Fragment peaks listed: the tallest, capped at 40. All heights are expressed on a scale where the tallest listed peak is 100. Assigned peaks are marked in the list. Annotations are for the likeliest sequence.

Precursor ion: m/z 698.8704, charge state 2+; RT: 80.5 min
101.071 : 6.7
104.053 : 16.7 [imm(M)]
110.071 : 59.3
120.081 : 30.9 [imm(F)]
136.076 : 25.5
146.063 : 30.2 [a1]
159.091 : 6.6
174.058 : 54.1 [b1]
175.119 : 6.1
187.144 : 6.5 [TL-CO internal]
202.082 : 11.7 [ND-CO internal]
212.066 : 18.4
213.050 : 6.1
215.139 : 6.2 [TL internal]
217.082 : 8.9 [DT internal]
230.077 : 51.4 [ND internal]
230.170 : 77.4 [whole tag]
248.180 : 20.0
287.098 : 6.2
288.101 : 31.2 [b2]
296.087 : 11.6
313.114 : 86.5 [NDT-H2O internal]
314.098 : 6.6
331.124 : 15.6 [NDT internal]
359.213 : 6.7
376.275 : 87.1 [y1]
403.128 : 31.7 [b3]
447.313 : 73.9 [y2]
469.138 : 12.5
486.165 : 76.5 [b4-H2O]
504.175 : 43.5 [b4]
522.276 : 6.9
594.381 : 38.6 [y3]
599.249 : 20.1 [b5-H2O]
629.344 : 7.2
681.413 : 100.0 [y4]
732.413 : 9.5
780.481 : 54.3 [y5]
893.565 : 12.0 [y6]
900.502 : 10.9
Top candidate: [Acetyl]-MNDTLVSFAK[TMT6plex]
Probability: 0.99
Elemental formula: C59[13C]4H102N13[15N]O19S
Mass error: -0.6 ppm
Share of listed intensity explained: 81%
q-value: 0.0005
Taxon: Oreochromis niloticus
Residues the ladder does not order: none

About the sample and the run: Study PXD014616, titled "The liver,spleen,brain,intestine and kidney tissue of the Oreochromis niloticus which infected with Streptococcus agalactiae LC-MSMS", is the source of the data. Sample source (organism): Oreochromis niloticus niloticus. Experimental condition: fraction: 10. Protease for the digest: trypsin. Acquisition details: instrument Q Exactive, fragmentation HCD.